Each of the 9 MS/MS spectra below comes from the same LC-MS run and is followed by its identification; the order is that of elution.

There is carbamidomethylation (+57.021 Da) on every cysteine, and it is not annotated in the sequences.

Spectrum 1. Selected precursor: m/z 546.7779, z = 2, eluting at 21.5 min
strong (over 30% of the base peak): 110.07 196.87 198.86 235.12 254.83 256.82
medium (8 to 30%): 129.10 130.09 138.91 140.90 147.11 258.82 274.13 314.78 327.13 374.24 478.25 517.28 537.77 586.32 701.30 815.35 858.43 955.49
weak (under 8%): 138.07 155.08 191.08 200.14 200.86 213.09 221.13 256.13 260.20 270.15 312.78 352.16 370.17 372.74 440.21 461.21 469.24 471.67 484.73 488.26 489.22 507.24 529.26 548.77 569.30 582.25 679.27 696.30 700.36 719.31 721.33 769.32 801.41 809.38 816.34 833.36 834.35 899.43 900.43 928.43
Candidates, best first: {"HPGTNPDNLK": "99%"}
Elemental formula: C46H73N15O16; Protein's organism: Candida albicans; Neutral mass: 1091.541 Da
Ions assigned: 110.07 (Imm-H), 129.10 (y1-H2O), 130.09 (y1-NH3), 147.11 (y1), 155.08 (int PG), 213.09 (int PD), 235.12 (b2), 256.13 (int PGT), 260.20 (y2), 274.13 (b3-H2O), 327.13 (int NPD), 370.17 (int PGTN), 374.24 (y3), 440.21 (int PDNL), 469.24 (y9-H2O^2), 478.25 (y9^2), 507.24 (b5), 537.77 (parent-H2O^2), 569.30 (y5-NH3), 582.25 (int PGTNPD), 586.32 (y5), 700.36 (y6), 701.30 (b7-H2O), 719.31 (b7), 801.41 (y7), 815.35 (b8-H2O), 816.34 (b8-NH3), 833.36 (b8), 858.43 (y8), 928.43 (b9-H2O), 955.49 (y9)

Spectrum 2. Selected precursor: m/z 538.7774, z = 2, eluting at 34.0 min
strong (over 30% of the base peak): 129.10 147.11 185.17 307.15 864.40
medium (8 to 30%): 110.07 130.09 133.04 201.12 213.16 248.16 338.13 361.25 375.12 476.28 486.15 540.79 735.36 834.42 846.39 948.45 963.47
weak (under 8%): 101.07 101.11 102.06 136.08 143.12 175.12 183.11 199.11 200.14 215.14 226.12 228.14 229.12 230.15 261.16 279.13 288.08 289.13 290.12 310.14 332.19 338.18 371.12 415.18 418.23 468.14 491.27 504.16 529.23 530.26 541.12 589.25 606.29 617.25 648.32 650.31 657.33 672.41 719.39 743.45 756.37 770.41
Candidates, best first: {"KNDLDAICK": "99%"}
Elemental formula: C44H77N13O16S; Protein's organism: Candida albicans; Neutral mass: 1075.540 Da
Ions assigned: 101.11 (a1), 129.10 (y1-H2O), 130.09 (y1-NH3), 133.04 (Imm-C(cam)), 147.11 (y1), 226.12 (b2-NH3), 289.13 (y2-H2O), 290.12 (y2-NH3), 307.15 (y2), 491.27 (y4), 530.26 (parent-NH3^2), 606.29 (y5), 657.33 (b6), 770.41 (b7), 948.45 (y8)

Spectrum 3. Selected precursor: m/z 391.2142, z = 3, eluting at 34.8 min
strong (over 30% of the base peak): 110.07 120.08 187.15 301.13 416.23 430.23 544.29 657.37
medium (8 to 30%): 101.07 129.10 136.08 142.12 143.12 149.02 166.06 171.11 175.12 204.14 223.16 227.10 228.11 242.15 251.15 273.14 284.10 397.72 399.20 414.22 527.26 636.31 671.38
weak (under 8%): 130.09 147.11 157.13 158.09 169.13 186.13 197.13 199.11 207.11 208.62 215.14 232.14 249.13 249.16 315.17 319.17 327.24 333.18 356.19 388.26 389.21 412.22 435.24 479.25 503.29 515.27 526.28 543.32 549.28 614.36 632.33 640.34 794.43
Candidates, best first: {"TIYHIQPSGR": "99%"}
Elemental formula: C52H82N16O15; Protein's organism: Candida albicans; Neutral mass: 1170.621 Da
Ions assigned: 101.07 (Imm-Q), 110.07 (Imm-H), 136.08 (Imm-Y), 158.09 (y1-NH3), 175.12 (y1), 187.15 (a2), 197.13 (b2-H2O), 208.62 (y4^2), 215.14 (b2), 223.16 (int HI-CO), 232.14 (y2), 242.15 (int IQ), 251.15 (int HI), 273.14 (int YH-CO), 301.13 (int YH), 319.17 (y3), 389.21 (y7-NH3^2), 397.72 (y7^2), 399.20 (y4-NH3), 414.22 (int IYH), 416.23 (y4), 479.25 (y8^2), 515.27 (b4), 526.28 (y5-H2O), 527.26 (y5-NH3), 544.29 (y5), 640.34 (y6-NH3), 657.37 (y6), 794.43 (y7)

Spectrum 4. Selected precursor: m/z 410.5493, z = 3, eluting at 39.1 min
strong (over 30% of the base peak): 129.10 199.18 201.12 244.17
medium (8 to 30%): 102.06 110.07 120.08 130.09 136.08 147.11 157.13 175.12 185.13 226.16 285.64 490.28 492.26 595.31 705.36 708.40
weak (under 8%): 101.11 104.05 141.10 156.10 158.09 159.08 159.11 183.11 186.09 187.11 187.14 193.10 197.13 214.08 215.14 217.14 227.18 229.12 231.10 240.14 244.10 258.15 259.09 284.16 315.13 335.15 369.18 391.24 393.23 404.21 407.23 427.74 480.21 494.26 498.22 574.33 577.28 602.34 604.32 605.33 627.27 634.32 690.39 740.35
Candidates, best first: {"DLEEKEEIPK": "90%"}
Elemental formula: C53H88N12O21; Protein's organism: Candida albicans; Neutral mass: 1228.626 Da
Ions assigned: 101.11 (Imm-K), 102.06 (Imm-E), 129.10 (y1-H2O), 130.09 (y1-NH3), 147.11 (y1), 201.12 (a2), 226.16 (y2-H2O), 229.12 (b2), 244.17 (y2), 427.74 (y7-H2O^2), 492.26 (y8-H2O^2)

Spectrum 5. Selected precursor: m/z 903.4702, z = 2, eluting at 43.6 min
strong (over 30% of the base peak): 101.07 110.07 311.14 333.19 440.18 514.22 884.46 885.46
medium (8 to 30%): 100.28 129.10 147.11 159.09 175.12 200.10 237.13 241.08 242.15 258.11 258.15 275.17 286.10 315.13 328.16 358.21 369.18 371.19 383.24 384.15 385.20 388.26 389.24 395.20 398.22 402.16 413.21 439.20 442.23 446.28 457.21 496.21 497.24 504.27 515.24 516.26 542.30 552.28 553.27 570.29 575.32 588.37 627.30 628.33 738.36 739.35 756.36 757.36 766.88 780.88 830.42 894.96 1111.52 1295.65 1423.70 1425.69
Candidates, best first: {"NNRPTVNEADIAQHVK": "90%"}
Elemental formula: C75H124N26O26; Protein's organism: Candida albicans; Neutral mass: 1804.926 Da
Ions assigned: 101.07 (Imm-Q), 110.07 (Imm-H), 129.10 (y1-H2O), 147.11 (y1), 383.24 (y3), 385.20 (b3), 780.88 (b14^2), 830.42 (b15^2), 894.96 (parent-NH3^2), 1111.52 (b10), 1295.65 (b12), 1423.70 (b13)

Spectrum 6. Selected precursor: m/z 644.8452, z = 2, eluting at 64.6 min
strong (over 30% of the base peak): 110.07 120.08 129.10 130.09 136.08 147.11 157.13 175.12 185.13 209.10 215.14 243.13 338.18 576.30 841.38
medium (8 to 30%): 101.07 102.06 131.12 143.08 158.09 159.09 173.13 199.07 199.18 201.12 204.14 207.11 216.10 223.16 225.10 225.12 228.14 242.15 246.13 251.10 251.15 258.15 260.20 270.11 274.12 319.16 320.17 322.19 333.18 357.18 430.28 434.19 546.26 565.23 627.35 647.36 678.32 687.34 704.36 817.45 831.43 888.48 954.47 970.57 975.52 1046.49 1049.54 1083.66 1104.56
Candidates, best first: {"ALESALQGSVGEK": "99%"}
Elemental formula: C54H93N15O21; Protein's organism: Candida albicans; Neutral mass: 1287.676 Da
Ions assigned: 101.07 (Imm-Q), 102.06 (Imm-E), 129.10 (y1-H2O), 130.09 (y1-NH3), 147.11 (y1), 157.13 (a2), 185.13 (b2), 258.15 (y2-H2O), 333.18 (y3), 576.30 (y6), 687.34 (y7-NH3), 704.36 (y7), 817.45 (y8), 888.48 (y9), 975.52 (y10), 1104.56 (y11)

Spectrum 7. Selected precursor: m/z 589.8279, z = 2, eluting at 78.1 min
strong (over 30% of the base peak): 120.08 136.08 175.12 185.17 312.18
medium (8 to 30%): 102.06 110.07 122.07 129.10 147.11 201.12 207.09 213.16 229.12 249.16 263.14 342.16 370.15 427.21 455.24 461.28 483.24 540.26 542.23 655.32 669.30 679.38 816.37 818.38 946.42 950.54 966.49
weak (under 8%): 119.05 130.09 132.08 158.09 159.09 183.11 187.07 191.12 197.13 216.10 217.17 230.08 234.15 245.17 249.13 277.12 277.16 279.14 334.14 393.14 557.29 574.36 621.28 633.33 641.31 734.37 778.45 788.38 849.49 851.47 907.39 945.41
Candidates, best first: {"VLDNYINLSK": "99%"}
Elemental formula: C53H87N13O17; Protein's organism: Candida albicans; Neutral mass: 1177.641 Da
Ions assigned: 129.10 (y1-H2O), 130.09 (y1-NH3), 136.08 (Imm-Y), 147.11 (y1), 185.17 (a2), 213.16 (b2), 234.15 (y2), 393.14 (int DNY), 461.28 (y4), 574.36 (y5), 851.47 (y7), 966.49 (y8)

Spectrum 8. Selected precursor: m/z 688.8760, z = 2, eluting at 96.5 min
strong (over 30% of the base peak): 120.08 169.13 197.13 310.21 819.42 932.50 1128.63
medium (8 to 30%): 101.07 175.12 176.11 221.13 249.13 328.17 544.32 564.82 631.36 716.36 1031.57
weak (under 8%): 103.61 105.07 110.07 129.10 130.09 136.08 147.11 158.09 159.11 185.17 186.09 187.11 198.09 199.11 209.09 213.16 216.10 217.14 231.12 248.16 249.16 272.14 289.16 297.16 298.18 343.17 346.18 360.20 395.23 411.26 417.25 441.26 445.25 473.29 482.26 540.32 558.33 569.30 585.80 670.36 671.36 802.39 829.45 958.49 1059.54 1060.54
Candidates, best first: {"FTPVLMGSALANR": "99%"}
Elemental formula: C61H101N17O17S; Protein's organism: Candida albicans; Neutral mass: 1375.737 Da
Ions assigned: 120.08 (Imm-F), 158.09 (y1-NH3), 169.13 (int PV-CO), 175.12 (y1), 185.17 (int VL-CO), 197.13 (int PV), 198.09 (int GSA-H2O), 199.11 (int TP), 213.16 (int VL), 216.10 (int GSA), 221.13 (a2), 231.12 (b2-H2O), 249.13 (b2), 272.14 (y2-NH3), 289.16 (y2), 298.18 (int TPV), 310.21 (int PVL), 328.17 (b3-H2O), 343.17 (y3-NH3), 346.18 (b3), 360.20 (y3), 411.26 (int TPVL), 417.25 (a4), 441.26 (int PVLM), 445.25 (b4), 473.29 (y4), 540.32 (b5-H2O), 544.32 (y5), 558.33 (b5), 564.82 (y11^2), 631.36 (y6), 671.36 (b6-H2O), 802.39 (y8-NH3), 819.42 (y8), 932.50 (y9), 1031.57 (y10), 1128.63 (y11)
Likely co-fragmented peptide: VSQTELFSSFTK/2 at m/z 687.36, with 147.11 (y1), 187.11 (b2), 248.16 (y2), 395.23 (y3), 482.26 (y4), 569.30 (y5), 716.36 (y6), 829.45 (y7), 958.49 (y8), 1059.54 (y9)

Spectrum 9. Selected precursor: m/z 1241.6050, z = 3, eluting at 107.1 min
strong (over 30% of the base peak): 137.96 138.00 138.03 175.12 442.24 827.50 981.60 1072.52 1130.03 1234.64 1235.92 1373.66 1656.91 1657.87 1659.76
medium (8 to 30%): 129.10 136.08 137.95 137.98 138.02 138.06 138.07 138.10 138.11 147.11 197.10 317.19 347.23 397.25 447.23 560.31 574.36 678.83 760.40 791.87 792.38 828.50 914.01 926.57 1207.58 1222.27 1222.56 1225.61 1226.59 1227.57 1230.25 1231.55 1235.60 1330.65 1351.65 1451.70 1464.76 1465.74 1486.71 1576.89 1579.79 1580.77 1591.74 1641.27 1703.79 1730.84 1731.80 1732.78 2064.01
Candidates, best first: {"GRLDSYENHQRPELVSFDDISYNNLSQVEAAR": "90%"}
Elemental formula: C159H244N48O56; Protein's organism: Candida albicans; Neutral mass: 3721.793 Da
Ions assigned: 136.08 (Imm-Y), 175.12 (y1), 197.10 (b2-NH3), 317.19 (y3), 442.24 (b4), 678.83 (b11^2), 760.40 (y7), 791.87 (b13^2), 792.38 (b13^2 iso1), 1072.52 (b18^2), 1130.03 (b19^2), 1235.60 (parent-H2O^3), 1235.92 (parent-NH3^3), 1351.65 (y12), 1451.70 (y25^2), 1464.76 (y13), 1579.79 (y14), 1641.27 (y28^2), 1703.79 (b29^2), 1730.84 (b30-NH3^2)

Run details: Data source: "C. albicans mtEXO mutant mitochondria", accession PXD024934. Organism(s): Candida albicans. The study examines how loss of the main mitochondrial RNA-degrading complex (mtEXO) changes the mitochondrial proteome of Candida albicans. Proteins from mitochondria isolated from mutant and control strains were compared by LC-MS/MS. Sample conditions: material: isolated mitochondria; extract: FASP trypsin digest. Proteolytic enzyme: trypsin. Instrument and fragmentation method: LTQ Orbitrap Elite, HCD.